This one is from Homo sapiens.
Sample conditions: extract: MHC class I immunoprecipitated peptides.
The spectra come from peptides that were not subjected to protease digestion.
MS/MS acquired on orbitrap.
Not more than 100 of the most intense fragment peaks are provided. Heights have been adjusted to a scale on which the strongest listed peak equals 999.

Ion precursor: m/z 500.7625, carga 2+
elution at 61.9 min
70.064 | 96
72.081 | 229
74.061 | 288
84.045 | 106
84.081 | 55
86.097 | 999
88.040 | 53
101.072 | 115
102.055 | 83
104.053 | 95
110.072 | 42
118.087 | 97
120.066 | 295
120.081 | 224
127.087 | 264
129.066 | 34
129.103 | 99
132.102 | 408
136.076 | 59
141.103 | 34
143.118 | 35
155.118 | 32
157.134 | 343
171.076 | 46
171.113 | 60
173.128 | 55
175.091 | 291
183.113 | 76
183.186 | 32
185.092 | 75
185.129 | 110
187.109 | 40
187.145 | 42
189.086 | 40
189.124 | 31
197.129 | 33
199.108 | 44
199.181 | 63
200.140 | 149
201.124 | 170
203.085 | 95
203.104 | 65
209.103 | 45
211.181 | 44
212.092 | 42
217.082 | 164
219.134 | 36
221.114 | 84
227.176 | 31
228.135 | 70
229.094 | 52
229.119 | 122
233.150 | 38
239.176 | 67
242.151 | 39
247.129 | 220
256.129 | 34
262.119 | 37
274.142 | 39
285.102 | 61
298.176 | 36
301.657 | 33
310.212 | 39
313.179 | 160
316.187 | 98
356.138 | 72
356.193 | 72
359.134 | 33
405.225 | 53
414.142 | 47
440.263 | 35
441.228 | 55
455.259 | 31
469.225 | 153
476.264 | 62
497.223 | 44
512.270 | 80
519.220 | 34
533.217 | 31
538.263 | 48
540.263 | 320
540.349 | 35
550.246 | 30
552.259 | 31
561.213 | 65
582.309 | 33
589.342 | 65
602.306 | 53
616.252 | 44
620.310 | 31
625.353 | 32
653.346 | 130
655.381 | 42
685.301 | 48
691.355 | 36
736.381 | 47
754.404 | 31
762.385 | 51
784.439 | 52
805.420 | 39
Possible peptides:
- ALM(+15.99)HALTDL - confident
Formula: C43H73N11O14S; Precursor mass error: +4.5 ppm; Matched intensity: 40%; Source protein: Helicase-like transcription factor (HLTF, Q14527); Location: 837-845; Protein's organism: Homo sapiens; Residues the ladder does not order: A1-L2, M3-H4
Peak identities: 86.097 = Imm-L/I; 132.102 = y1; 157.134 = a2; 540.263 = b5; 74.061 = Imm-T; 247.129 = y2; 469.225 = b4; 653.346 = b6; 229.119 = y2-H2O; 185.129 = b2; 104.053 = Imm-M; 512.270 = a5; 356.138 = internal-M(+15.99)HA; 476.264 = b5-CH4SO; 441.228 = a4; 88.040 = Imm-D; 405.225 = b4-CH4SO; 736.381 = b7-H2O; 110.072 = Imm-H; 805.420 = b8-CH4SO; 625.353 = a6